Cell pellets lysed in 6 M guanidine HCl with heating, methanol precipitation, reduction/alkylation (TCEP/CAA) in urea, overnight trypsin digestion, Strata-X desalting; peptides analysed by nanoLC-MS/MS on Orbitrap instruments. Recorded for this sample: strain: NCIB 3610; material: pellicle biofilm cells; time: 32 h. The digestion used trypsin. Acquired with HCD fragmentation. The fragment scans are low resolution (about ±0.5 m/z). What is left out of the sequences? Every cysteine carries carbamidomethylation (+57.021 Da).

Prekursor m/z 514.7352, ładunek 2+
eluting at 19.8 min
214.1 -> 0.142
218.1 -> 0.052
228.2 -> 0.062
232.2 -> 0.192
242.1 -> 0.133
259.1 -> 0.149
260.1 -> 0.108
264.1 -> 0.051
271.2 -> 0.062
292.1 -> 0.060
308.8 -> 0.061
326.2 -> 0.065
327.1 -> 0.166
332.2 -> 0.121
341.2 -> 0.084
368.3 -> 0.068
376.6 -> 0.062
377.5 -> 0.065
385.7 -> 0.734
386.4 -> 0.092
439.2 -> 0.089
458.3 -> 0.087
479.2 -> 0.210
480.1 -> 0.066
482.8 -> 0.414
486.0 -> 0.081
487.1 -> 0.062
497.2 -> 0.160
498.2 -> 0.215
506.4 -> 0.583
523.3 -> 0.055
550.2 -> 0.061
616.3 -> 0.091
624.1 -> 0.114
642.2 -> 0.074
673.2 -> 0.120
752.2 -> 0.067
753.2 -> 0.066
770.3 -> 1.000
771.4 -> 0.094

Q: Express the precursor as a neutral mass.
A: 1027.456 Da; that is (m/z − 1.00728) times 2.

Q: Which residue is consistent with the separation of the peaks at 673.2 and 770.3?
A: Measured gap 97.1 versus residue mass 97.1: a match to proline (P).

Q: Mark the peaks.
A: 332.2 = y3, 479.2 = y4, 616.3 = y5, 308.8 = y5(2+), 673.2 = y6, 770.3 = y7, 385.7 = y7(2+), 259.1 = b2, 550.2 = b5, 242.1 = b2-NH3, 480.1 = y4+i, 771.4 = y7+i

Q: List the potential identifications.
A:
- [Gln->pyro-Glu]-QM[Oxidation]PGHFGQK, 0.99

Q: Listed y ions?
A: y3, y4, y5, y6 and y7.

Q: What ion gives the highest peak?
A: The annotation at m/z 770.3 is y7, which stands for the last 7 residues (PGHFGQK), charge 1+.

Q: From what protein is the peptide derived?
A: 2-oxoisovalerate dehydrogenase subunit alpha (bfmBAA, P37940), residues 106 to 114.

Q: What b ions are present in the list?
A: b2 and b5.